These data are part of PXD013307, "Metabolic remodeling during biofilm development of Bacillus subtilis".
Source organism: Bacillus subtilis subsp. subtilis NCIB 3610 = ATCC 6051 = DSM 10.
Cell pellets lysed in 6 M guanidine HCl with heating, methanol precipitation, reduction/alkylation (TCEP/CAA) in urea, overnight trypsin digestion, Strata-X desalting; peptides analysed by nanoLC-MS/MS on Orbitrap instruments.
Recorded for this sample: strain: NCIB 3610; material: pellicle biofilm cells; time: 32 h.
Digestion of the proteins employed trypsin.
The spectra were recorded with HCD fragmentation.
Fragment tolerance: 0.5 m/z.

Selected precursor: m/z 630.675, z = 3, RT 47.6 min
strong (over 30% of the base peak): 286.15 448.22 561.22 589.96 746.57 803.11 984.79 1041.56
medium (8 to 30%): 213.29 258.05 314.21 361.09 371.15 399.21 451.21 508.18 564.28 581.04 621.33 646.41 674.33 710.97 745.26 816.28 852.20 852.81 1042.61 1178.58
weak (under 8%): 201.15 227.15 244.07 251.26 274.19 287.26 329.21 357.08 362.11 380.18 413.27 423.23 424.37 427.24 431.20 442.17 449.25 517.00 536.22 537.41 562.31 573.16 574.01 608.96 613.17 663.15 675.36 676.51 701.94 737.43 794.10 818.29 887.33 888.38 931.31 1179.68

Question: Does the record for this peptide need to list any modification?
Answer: None to report.

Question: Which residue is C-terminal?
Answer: That is arginine (R).

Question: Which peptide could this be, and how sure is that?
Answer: GEVIAELHGPAAALLSGER
Match probability: 99%

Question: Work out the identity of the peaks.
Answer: 258.05 a3; 286.15 b3; 361.09 y3; 362.11 y3 13C; 371.15 a4; 399.21 b4; 448.22 y4; 449.25 y4 13C; 561.22 y5; 562.31 y5 13C; 564.28 b12-H2O²⁺; 573.16 b12²⁺; 589.96 y12²⁺; 608.96 b13²⁺; 646.41 y13²⁺; 674.33 y6; 675.36 y6 13C; 710.97 y14²⁺; 745.26 y7; 746.57 y15²⁺; 803.11 y16²⁺; 816.28 y8; 852.81 y17²⁺; 887.33 y9; 984.79 y10; 1041.56 y11; 1042.61 y11 13C; 1178.58 y12; 1179.68 y12 13C

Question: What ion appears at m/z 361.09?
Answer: The peak at m/z 361.09 is y3: the last 3 residues (GER), charge 1+.

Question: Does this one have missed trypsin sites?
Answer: Zero missed sites.